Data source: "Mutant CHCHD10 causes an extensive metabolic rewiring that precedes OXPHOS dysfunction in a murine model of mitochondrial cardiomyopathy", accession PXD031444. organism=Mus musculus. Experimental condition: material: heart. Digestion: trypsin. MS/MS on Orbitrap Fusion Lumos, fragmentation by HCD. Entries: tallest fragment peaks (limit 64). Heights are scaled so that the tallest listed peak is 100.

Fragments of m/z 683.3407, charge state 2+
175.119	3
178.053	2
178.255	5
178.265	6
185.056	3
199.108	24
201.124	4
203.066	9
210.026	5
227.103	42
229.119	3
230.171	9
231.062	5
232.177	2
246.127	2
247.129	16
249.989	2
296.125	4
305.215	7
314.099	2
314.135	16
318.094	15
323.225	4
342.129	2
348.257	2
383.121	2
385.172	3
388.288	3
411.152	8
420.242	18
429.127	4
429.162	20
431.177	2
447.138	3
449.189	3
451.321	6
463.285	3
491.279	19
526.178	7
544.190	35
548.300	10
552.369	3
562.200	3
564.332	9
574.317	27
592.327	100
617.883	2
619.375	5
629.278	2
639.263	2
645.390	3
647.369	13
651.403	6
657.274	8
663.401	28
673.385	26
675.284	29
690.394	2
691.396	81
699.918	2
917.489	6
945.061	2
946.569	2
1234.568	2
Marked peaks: 247.129 = y2; 449.189 = y4; 675.284 = y6; 420.242 = b1; 491.279 = b2; 592.327 = b3; 691.396 = b4; 917.489 = b6; 1234.568 = b9; 229.119 = y2-H2O; 431.177 = y4-H2O; 657.274 = y6-H2O; 574.317 = b3-H2O; 673.385 = b4-H2O; 463.285 = a2; 564.332 = a3; 663.401 = a4; 185.056 = int SD-H2O; 199.108 = int PE-CO; 201.124 = int TV; 203.066 = int SD; 227.103 = int PE; 231.062 = int DD; 296.125 = int PES-H2O; 314.135 = int PES; 318.094 = int SDD; 429.162 = int PESD; 447.138 = int ESDD; 544.190 = int PESDD; 305.215 = whole tag
Peptide: [TMTpro]-DATVPESDDL
Chance of being right: 0.99
Mods: a TMTpro tag on the N-terminus | Elemental formula: C51[13C]7H93N11[15N]2O24 | Theoretical neutral mass: 1364.6632 Da | Bond coverage: 7 of 9 | Observed mass: 1364.667 Da